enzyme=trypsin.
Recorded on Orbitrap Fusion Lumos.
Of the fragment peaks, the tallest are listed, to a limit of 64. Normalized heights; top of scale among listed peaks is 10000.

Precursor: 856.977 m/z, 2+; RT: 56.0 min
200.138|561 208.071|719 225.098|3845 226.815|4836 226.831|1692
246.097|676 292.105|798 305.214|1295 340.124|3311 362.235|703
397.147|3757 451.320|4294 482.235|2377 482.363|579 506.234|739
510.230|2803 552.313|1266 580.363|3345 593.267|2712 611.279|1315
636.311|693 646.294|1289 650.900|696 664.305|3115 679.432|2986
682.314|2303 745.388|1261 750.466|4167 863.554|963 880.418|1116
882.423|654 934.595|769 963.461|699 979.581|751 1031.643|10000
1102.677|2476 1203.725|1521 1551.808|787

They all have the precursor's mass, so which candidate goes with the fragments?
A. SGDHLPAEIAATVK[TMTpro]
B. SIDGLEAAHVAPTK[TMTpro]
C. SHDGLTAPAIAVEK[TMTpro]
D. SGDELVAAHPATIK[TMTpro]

Candidate C: SHDGLTAPAIAVEK[TMTpro]. The counts of b and y ions that match are 4 for A, 1 for B, 15 for C and 2 for D.

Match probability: 99%
Fragment assignments:
m/z 225.098: b2
m/z 305.214: whole tag
m/z 340.124: b3
m/z 397.147: b4
m/z 451.320: y1
m/z 482.235: a5
m/z 510.230: b5
m/z 580.363: y2
m/z 593.267: b6-H2O
m/z 611.279: b6
m/z 664.305: b7-H2O
m/z 679.432: y3
m/z 682.314: b7
m/z 750.466: y4
m/z 863.554: y5
m/z 934.595: y6
m/z 1031.643: y7
m/z 1102.677: y8
m/z 1203.725: y9